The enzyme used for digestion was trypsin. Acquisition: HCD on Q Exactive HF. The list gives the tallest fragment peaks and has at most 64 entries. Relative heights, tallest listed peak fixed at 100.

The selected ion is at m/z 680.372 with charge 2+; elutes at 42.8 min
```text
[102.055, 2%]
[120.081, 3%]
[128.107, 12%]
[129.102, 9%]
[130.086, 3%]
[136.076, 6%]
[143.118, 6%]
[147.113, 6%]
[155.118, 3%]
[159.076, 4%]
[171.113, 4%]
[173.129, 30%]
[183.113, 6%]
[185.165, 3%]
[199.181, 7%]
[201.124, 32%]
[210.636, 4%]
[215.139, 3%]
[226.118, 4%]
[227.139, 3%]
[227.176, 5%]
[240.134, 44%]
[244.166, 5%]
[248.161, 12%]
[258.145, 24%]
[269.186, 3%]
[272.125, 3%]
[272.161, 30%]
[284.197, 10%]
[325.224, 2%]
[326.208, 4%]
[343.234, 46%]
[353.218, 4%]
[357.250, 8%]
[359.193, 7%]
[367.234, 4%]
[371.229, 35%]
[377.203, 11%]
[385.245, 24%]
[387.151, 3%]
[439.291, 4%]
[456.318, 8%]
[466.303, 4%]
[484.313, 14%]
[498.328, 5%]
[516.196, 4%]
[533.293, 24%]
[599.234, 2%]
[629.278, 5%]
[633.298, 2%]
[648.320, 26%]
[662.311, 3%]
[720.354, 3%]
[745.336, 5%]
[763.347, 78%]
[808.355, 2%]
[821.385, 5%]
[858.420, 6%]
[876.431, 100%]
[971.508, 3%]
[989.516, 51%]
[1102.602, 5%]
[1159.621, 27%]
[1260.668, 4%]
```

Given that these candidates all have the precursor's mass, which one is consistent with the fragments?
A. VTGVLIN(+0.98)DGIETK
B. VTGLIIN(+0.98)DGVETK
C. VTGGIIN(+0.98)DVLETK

Chosen: B (VTGLIIN(+0.98)DGVETK). Matched b and y fragment ions: 8 for A, 15 for B and 8 for C.

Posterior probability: 0.99
Peak annotations: imm. E (102.055), y1-H2O (129.102), y1-NH3 (130.086), GL-CO internal (143.118), y1 (147.113), TG internal (159.076), GL internal (171.113), a2 (173.129), b2-H2O (183.113), LI-CO internal (199.181), b2 (201.124), LI internal (227.176), b3-H2O (240.134), y2 (248.161), b3 (258.145), DGV internal (272.125), TGL internal (272.161), GLI internal (284.197), a4 (343.234), b4-H2O (353.218), y3-H2O (359.193), b4 (371.229), y3 (377.203), TGLI internal (385.245), N(+0.98)DGV internal (387.151), a5 (456.318), b5-H2O (466.303), b5 (484.313), y5 (533.293), y6 (648.320), y7-H2O (745.336), y7 (763.347), y8-H2O (858.420), y8 (876.431), y9-H2O (971.508), y9 (989.516), y10 (1102.602), y11 (1159.621), y12 (1260.668)